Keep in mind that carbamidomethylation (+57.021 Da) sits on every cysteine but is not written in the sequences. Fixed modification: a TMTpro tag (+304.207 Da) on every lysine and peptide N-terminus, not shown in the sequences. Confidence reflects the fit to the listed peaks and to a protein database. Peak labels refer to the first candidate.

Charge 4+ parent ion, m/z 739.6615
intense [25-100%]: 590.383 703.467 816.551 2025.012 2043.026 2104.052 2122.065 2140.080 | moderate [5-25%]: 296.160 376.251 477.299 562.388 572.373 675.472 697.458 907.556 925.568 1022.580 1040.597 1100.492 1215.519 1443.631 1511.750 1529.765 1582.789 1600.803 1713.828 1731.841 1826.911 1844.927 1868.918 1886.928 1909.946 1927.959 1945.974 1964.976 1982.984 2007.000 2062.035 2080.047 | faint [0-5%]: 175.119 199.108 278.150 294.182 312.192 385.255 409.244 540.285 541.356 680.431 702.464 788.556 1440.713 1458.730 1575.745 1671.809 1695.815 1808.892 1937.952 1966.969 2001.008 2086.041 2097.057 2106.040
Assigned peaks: y1 +R = 175.119, y3 +PI = 385.255, y4 +R = 541.356, y5 +R = 697.458, y7 +ID = 925.568, y8 +D = 1040.597, y12 = 1458.730, y13 +A = 1529.765, y14 +A = 1600.803, y15 +M = 1731.841, y16 +L = 1844.927, y17 +T = 1945.974, y18 +P = 2043.026, y19 +P = 2140.080, b1 +A = 376.251, b2 +T = 477.299, b3 +L = 590.383, b4 +L = 703.467, b5 +L = 816.551, y5-NH3 = 680.431, y7-H2O = 907.556, y8-H2O = 1022.580, y12-H2O = 1440.713, y13-H2O = 1511.750, y14-H2O = 1582.789, y15-H2O = 1713.828, y16-H2O = 1826.911, y17-H2O = 1927.959, y18-H2O = 2025.012, y19-H2O = 2122.065, b3-H2O = 572.373, a3 = 562.388, a4 = 675.472, a5 = 788.556, int(PT) = 199.108, int(PPT-H2O) = 278.150, int(PTL-H2O) = 294.182, int(PPT) = 296.160, int(PTL) = 312.192, int(LPPT) = 409.244, int(PPTLM) = 540.285
Candidate sequences:
1. ATLLLPPTLMAASSEDDIDRRPIR | 99%
Molecular formula: C122[13C]7H220N34[15N]2O40S
Precursor mass error: -0.5 ppm
Cleavages seen: 18 of 23
Measured neutral mass: 2954.617 Da
Residues the ladder does not order: S13-D16, I18-D19, P22-I23

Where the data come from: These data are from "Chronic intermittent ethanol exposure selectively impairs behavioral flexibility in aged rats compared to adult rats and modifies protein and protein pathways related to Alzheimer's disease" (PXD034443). The material is from Rattus norvegicus. Sample conditions: material: hippocampus; time: aged (70 weeks old at start); tmt mix: ethanol gavage and water gavage rats; fraction: 14. The sample was digested using trypsin. These spectra were measured on Q Exactive HF.